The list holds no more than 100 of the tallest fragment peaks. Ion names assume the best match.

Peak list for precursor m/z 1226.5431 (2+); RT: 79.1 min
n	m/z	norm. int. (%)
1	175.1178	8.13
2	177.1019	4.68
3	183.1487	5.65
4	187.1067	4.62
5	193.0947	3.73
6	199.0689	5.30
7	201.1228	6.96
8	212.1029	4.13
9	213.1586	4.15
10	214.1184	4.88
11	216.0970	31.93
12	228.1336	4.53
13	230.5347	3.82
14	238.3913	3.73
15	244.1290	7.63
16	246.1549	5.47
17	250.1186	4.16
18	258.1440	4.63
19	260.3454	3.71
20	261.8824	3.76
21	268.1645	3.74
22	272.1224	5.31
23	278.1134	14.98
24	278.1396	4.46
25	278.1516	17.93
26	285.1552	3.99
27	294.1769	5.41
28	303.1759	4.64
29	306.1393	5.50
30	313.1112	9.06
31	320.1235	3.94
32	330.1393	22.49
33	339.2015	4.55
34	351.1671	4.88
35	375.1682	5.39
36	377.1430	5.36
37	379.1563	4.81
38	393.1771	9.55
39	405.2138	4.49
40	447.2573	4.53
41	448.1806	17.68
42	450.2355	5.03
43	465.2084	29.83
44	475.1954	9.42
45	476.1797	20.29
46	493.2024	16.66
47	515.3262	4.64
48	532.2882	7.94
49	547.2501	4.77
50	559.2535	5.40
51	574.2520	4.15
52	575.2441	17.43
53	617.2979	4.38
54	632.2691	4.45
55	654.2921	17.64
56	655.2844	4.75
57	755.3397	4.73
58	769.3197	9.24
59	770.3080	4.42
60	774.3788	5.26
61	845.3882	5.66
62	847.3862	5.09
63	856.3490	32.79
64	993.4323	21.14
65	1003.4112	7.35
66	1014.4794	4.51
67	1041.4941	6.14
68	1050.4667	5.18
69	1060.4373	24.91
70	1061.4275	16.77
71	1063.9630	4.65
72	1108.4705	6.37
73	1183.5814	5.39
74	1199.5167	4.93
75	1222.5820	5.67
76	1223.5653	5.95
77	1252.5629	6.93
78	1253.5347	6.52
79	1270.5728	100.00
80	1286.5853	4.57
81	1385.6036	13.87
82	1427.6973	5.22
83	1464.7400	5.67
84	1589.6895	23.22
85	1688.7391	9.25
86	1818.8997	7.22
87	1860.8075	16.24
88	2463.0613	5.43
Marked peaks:
- y2 +MK, 278.1516
- y3 +D, 393.1771
- y5 +NF, 654.2921
- y6 +D, 769.3197
- y7 +S, 856.3490
- y8 +F, 1003.4112
- y9 +G, 1060.4373
- y11 +PL, 1270.5728
- y12 +D, 1385.6036
- y14 +GF, 1589.6895
- y15 +V, 1688.7391
- y17 +GD, 1860.8075
- b2 +NT, 216.0970
- b4 +GG, 330.1393
- b5 +Y, 493.2024
- y3-H2O, 375.1682
- y11-H2O, 1252.5629
- y11-NH3, 1253.5347
- b2-NH3, 199.0689
- b4-NH3, 313.1112
- b5-H2O, 475.1954
- b5-NH3, 476.1797
- b6-NH3, 575.2441
- b7-NH3, 632.2691
- a5, 465.2084
- int(PLG), 268.1645
- int(VGD), 272.1224
- int(GGY), 278.1134
- int(GFD), 320.1235
- int(DNF), 377.1430
- int(LGFS), 405.2138
What it could be:
1. NTGGYVGDVGFDPLGFSDNFDMK: 0.99
Modified residues: none | Chemical formula: C109H154N26O37S | Error: +1.1 ppm | Cleavages seen: 15 of 22 | Species: Phaeodactylum tricornutum | Measured neutral mass: 2451.072 Da

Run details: Material from Phaeodactylum tricornutum was analysed. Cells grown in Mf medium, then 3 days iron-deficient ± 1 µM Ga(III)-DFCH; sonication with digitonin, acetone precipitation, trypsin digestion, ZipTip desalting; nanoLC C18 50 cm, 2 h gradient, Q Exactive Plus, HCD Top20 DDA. Recorded for this sample: material: cells. Proteins were digested with trypsin. Data acquired on Q Exactive Plus.